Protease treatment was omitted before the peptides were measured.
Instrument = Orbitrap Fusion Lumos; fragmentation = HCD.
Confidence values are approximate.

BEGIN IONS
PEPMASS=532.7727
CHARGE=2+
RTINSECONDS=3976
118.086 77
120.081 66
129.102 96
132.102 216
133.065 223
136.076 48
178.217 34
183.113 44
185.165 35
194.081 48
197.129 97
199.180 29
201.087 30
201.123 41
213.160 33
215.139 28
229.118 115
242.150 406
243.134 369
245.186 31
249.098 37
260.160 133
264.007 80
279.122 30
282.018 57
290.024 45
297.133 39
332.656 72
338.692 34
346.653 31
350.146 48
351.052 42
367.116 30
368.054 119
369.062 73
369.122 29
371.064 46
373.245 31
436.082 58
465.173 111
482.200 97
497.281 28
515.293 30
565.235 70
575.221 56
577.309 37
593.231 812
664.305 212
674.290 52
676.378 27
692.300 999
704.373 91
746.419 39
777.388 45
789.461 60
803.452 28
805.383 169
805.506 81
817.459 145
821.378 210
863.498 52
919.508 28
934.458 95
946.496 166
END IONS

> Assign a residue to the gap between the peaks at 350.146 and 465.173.
The gap amounts to 115.027; the matching residue is aspartate (D) at residue mass 115.027.

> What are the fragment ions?
* 132.102 = y1 +L
* 260.160 = y2 +Q
* 373.245 = y3 +I
* 249.098 = b2 +[Gln->pyro-Glu]-QH
* 350.146 = b3 +T
* 465.173 = b4 +D
* 593.231 = b5 +Q
* 692.300 = b6 +V
* 346.653 = b6++
* 805.383 = b7 +I
* 242.150 = y2-H2O
* 243.134 = y2-NH3
* 575.221 = b5-H2O
* 674.290 = b6-H2O
* 565.235 = a5
* 664.305 = a6
* 777.388 = a7
* 185.165 = VI-CO internal
* 213.160 = VI internal
* 482.200 = HTDQ internal

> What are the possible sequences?
- [Gln->pyro-Glu]-QHTDQVIQL (near certain)